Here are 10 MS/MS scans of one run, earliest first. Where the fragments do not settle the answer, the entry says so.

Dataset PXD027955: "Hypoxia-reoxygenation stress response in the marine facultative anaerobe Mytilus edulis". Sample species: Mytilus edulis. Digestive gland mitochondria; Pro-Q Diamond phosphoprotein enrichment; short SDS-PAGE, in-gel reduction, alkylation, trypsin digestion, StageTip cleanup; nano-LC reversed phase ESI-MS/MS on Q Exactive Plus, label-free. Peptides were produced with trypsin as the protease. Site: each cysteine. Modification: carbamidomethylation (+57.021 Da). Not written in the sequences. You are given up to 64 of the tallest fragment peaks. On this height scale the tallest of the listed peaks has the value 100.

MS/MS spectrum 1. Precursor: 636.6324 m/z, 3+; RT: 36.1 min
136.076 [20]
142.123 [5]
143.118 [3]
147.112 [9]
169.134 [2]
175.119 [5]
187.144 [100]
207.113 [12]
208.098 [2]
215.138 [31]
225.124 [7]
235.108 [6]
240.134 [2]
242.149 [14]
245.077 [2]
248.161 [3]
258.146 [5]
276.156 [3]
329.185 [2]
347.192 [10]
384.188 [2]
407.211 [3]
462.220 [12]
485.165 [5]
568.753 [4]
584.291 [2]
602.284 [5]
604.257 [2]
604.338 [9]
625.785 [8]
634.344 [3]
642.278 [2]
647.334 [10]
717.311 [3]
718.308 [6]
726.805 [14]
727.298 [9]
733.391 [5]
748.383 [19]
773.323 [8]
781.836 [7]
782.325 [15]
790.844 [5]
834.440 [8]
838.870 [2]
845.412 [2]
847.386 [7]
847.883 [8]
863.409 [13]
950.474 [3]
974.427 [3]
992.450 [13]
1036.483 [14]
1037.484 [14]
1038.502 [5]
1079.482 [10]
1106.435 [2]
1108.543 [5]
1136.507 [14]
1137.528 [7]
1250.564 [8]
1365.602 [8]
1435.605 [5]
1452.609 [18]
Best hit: no confident match

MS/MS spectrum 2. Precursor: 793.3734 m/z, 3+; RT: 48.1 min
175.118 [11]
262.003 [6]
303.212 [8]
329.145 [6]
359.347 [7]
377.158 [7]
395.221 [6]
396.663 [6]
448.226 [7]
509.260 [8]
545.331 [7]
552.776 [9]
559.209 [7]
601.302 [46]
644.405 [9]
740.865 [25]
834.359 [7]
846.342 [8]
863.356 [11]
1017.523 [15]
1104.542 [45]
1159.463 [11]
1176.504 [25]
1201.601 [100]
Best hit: QEHPGGEGAQGGAPSEEDVLEKR as its M+1 isotope
Match probability: 0.90
Fragment assignments: 175.118 y1, 303.212 y2, 545.331 y4, 644.405 y5, 1017.523 y8, 509.260 y8^2, 1104.542 y9, 552.776 y9^2, 1201.601 y10, 601.302 y10^2, 396.663 b8^2, 863.356 b9, 1176.504 b13, 377.158 b3-18, 846.342 b9-17, 1159.463 b13-17

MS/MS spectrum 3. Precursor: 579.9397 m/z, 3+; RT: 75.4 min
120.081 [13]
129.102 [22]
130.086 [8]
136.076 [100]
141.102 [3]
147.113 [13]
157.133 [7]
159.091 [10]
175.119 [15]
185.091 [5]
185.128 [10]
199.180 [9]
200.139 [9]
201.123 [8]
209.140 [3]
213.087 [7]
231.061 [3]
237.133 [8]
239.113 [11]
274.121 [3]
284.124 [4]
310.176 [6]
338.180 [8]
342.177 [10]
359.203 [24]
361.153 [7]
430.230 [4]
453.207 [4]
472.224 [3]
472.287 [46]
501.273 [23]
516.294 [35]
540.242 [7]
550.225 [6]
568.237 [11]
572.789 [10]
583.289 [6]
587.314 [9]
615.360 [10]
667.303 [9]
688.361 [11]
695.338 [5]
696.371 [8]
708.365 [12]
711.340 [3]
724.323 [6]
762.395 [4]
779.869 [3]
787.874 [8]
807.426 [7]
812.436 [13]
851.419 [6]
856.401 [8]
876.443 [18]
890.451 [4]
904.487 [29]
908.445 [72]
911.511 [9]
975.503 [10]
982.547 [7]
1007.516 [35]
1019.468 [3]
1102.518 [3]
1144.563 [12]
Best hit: YN[Deamidated]DVTHVGYTDLPSR
Match probability: 0.98
Fragment assignments: 175.119 y1, 359.203 y3, 472.287 y4, 587.314 y5, 688.361 y6, 851.419 y7, 908.445 y8, 1007.516 y9, 1144.563 y10, 572.789 y10^2, 787.874 y14^2, 342.177 y3-17, 185.091 internal PS, 201.123 internal VT, 209.140 internal HV-28, 231.061 internal N[Deamidated]D, 237.133 internal HV, 239.113 internal TH, 338.180 internal VTH, 453.207 internal DVTH, 136.076 Imm-Y

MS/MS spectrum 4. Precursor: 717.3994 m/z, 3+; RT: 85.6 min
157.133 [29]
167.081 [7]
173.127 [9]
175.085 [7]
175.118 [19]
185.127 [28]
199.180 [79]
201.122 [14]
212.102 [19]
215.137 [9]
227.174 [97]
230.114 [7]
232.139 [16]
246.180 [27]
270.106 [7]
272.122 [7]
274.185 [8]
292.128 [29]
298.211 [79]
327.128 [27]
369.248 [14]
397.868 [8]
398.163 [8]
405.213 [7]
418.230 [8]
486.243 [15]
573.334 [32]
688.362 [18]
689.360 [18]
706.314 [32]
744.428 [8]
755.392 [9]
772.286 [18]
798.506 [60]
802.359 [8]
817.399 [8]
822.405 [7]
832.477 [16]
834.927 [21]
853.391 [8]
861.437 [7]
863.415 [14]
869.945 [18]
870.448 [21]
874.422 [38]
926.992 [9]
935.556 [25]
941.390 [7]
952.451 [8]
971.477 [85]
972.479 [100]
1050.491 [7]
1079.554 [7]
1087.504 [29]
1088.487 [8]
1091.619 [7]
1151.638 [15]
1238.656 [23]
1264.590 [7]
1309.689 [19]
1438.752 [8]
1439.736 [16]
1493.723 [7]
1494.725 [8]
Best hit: LLAIAGTAEASSEHPIASAIVK as its M+1 isotope
Match probability: 0.99
Fragment assignments: 246.180 y2, 798.506 y8, 935.556 y9, 1151.638 y11, 1238.656 y12, 1309.689 y13, 1438.752 y14, 755.392 y15^2, 869.945 y18^2, 227.174 b2, 298.211 b3, 861.437 y18-17^2, 199.180 a2, 212.102 internal AGT-18, 230.114 internal AGT, 272.122 internal AEA, 369.248 internal LAIA, 870.448 y18^2+i

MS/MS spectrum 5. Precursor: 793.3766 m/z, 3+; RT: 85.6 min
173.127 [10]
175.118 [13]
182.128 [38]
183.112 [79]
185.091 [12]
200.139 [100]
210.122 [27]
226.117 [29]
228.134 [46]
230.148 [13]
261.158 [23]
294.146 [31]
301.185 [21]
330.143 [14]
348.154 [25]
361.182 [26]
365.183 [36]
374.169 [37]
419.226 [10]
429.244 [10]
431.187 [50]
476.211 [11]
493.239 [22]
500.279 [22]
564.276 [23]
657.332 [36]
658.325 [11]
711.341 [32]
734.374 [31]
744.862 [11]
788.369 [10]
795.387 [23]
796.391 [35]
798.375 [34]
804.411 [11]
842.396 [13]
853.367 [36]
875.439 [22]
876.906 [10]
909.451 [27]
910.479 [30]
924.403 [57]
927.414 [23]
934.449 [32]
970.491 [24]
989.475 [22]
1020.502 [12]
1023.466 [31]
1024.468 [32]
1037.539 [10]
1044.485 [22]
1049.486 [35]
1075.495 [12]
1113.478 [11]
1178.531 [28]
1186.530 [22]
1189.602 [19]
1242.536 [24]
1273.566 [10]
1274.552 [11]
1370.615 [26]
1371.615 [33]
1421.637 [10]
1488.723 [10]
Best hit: QVYGLNFANKEDAESFAQAM[Oxidation]K as its M+1 isotope
Match probability: 0.99
Fragment assignments: 294.146 y2, 365.183 y3, 493.239 y4, 564.276 y5, 711.341 y6, 798.375 y7, 927.414 y8, 1113.478 y10, 1370.615 y12, 1075.495 y19^2, 228.134 b2, 230.148 y2-64, 301.185 y3-64, 348.154 y3-17, 429.244 y4-64, 476.211 y4-17, 500.279 y5-64, 734.374 y7-64, 934.449 y9-64, 1049.486 y10-64, 1178.531 y11-64, 210.122 b2-18, 374.169 b3-17, 431.187 b4-17, 657.332 b6-18, 875.439 b8-18, 989.475 b9-18, 200.139 a2, 1371.615 y12+i

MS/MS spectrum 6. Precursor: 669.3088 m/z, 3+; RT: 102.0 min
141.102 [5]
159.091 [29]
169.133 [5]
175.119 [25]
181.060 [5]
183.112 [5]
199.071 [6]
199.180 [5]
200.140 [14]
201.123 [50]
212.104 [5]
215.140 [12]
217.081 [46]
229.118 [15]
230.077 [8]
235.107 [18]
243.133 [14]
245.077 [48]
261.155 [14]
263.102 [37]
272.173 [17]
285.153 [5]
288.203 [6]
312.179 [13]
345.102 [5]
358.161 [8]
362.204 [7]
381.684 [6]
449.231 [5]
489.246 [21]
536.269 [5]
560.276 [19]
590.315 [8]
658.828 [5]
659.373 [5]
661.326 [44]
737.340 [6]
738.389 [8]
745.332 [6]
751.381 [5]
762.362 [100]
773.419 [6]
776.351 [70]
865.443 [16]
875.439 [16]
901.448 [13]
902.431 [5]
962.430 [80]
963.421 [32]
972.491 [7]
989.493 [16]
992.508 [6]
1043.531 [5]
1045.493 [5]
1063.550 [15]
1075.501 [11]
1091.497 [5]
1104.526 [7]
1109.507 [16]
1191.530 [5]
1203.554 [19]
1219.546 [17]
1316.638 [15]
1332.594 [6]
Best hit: DELEWLDDNLPESHHR as its M+1 isotope
Match probability: 0.99
Fragment assignments: 175.119 y1, 312.179 y2, 449.231 y3, 536.269 y4, 762.362 y6, 381.684 y6^2, 875.439 y7, 989.493 y8, 1104.526 y9, 1219.546 y10, 245.077 b2, 358.161 b3, 745.332 y6-17, 217.081 a2, 345.102 internal DDN, 159.091 Imm-W

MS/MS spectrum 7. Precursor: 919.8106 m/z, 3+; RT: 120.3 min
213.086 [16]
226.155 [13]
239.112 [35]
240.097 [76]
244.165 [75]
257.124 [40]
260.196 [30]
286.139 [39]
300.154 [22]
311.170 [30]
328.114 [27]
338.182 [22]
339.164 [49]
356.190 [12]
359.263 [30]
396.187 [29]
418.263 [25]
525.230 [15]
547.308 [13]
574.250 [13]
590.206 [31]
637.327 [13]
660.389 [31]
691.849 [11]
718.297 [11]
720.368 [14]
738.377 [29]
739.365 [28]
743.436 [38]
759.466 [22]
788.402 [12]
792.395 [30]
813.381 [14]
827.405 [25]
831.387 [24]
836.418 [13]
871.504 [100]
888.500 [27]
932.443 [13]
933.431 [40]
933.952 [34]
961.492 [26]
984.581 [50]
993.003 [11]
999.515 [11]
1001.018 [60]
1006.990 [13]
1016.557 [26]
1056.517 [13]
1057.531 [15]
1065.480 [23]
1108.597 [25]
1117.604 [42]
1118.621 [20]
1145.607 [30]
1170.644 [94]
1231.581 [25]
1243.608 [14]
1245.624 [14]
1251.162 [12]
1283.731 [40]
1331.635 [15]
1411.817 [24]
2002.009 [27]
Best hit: QQVGELTPDDFDKLGELGAGNGGVVLK as its M+1 isotope
Match probability: 0.90
Fragment assignments: 260.196 y2, 359.263 y3, 743.436 y8, 871.504 y10, 984.581 y11, 1170.644 y13, 1283.731 y14, 1411.817 y15, 1001.018 y20^2, 257.124 b2, 356.190 b3, 239.112 b2-18, 240.097 b2-17, 338.182 b3-18, 339.164 b3-17, 396.187 b4-17, 525.230 b5-17, 637.327 b6-18, 738.377 b7-18, 739.365 b7-17, 836.418 b8-17, 1065.480 b10-18, 813.381 b15-18^2, 213.086 internal PD, 286.139 internal VGE, 300.154 internal GEL, 328.114 internal PDD, 590.206 internal PDDFD, 718.297 internal PDDFDK

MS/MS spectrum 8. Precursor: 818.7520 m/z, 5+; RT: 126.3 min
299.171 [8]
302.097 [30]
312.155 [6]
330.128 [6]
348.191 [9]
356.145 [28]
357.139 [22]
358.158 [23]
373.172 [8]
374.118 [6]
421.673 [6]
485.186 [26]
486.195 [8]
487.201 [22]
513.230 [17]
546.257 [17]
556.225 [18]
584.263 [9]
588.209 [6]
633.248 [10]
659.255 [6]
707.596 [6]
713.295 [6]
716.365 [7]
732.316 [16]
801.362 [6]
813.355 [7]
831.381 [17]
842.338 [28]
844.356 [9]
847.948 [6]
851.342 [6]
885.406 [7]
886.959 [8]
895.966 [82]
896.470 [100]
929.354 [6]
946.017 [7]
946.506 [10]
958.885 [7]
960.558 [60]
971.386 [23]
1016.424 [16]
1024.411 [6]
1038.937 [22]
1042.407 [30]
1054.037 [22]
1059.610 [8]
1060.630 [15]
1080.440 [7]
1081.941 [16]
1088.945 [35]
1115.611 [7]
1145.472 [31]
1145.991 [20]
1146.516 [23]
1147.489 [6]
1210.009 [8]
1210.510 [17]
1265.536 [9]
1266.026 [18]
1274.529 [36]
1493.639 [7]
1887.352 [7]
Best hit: IDEEPEEEAVADDVEEITDADDEKKEESTEDAHDEL as its M+1 isotope
Match probability: 0.90
Fragment assignments: 513.230 y4, 1016.424 y9, 1145.472 y10, 1088.945 y19^2, 1210.009 y21^2, 1274.529 y22^2, 358.158 b3, 487.201 b4, 584.263 b5, 713.295 b6, 842.338 b7, 971.386 b8, 1042.407 b9, 1080.440 y19-17^2, 1265.536 y22-18^2, 1266.026 y22-17^2, 1024.411 b9-18, 302.097 internal ADD, 330.128 internal EEA, 356.145 internal EEP, 373.172 internal DEK, 374.118 internal DEE, 485.186 internal EEPE, 556.225 internal PEEEA, 1210.510 y21^2+i

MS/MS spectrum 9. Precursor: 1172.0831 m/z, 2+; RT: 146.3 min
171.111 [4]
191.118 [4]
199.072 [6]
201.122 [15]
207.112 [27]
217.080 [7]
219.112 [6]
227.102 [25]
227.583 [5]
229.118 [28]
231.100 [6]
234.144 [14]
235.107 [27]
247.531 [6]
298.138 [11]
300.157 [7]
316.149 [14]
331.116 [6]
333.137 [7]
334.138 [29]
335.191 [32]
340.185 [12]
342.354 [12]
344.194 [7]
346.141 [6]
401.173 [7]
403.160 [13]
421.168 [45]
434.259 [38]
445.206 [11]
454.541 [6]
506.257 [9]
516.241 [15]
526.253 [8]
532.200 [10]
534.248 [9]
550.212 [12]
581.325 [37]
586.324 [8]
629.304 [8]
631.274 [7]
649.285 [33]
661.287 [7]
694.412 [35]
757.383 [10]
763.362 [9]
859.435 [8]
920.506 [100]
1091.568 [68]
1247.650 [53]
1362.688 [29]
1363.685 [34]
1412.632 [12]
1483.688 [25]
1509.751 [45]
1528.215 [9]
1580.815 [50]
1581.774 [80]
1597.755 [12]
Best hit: VESFADIAFDGVGNPELFVTSK as its M+1 isotope
Match probability: 0.99
Fragment assignments: 234.144 y2, 335.191 y3, 434.259 y4, 581.325 y5, 694.412 y6, 920.506 y8, 1091.568 y10, 1247.650 y12, 1362.688 y13, 1509.751 y14, 229.118 b2, 316.149 b3, 534.248 b5, 649.285 b6, 298.138 b3-18, 445.206 b4-18, 516.241 b5-18, 631.274 b6-18, 201.122 a2, 506.257 a5, 191.118 internal FA-28, 199.072 internal ES-18, 207.112 internal SF-28, 217.080 internal ES, 219.112 internal FA, 227.102 internal PE, 235.107 internal SF, 300.157 internal ADI, 334.138 internal FAD, 340.185 internal PEL, 421.168 internal SFAD, 586.324 internal PELFV, 1363.685 y13+i

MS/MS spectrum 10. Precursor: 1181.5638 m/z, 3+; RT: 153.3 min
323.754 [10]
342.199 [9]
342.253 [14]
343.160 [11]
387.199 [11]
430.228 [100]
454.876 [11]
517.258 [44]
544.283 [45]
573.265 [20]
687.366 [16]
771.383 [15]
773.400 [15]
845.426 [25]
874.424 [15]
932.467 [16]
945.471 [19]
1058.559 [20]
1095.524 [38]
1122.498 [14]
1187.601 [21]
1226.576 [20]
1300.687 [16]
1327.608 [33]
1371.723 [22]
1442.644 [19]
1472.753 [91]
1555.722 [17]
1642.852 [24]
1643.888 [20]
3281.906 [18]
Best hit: SLLDLSDTSIDQKDLN[Deamidated]DLIDTMYSSAGLSPGEK
Match probability: 0.60
Other contenders: SLLDLSDTSIDQ[Deamidated]KDLNDLIDTMYSSAGLSPGEK (confidence 0.15); SLLDLSDTSIDQKDLNDLIDTMYSSAGLSPGEK as its M+1 isotope (confidence 0.15)
Either deamidation, or the instrument picked a heavier isotope.
Fragment assignments (best match): 430.228 y4, 517.258 y5, 687.366 y7, 1095.524 y11, 1226.576 y12, 1327.608 y13, 1442.644 y14, 1555.722 y15, 845.426 b8, 932.467 b9, 342.199 internal LLD